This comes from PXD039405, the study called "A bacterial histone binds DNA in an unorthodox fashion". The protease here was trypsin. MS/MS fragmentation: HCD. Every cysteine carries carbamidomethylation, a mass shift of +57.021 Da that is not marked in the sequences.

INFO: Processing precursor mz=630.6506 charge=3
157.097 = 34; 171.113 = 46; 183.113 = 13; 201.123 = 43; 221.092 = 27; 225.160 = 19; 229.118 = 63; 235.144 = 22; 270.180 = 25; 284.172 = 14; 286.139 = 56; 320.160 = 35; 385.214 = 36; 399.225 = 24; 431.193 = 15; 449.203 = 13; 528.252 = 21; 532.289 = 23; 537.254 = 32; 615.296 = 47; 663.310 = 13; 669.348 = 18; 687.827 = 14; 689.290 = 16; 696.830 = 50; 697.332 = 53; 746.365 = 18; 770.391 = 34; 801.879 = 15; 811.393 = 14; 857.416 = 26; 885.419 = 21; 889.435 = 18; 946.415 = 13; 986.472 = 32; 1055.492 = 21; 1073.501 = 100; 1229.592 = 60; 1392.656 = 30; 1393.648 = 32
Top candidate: IGVEVYGVSTDTHFTHK
Probability correct: 0.50
Competing matches: LGVEVYGVSTDTHFTHK (0.50)
These differ only by I and L, which have the same mass.
Peak assignments (first sequence): {"284.172": "y2 +HK", "385.214": "y3 +T", "532.289": "y4 +F", "669.348": "y5 +H", "770.391": "y6 +T", "885.419": "y7 +D", "986.472": "y8 +T", "1073.501": "y9 +S", "537.254": "y9^2+", "1229.592": "y11 +GV", "615.296": "y11^2+", "1392.656": "y12 +Y", "696.830": "y12^2+", "746.365": "y13^2+ +V", "171.113": "b2 +IG", "270.180": "b3 +V", "399.225": "b4 +E", "1055.492": "y9-18", "528.252": "y9-18^2+", "687.827": "y12-18^2+", "801.879": "y14-18^2+", "157.097": "GV internal", "201.123": "VE-28 internal", "221.092": "YG internal", "229.118": "VE internal", "286.139": "GVE internal", "320.160": "VYG internal", "449.203": "EVYG internal", "697.332": "y12^2+ M+1", "1393.648": "y12 M+1"}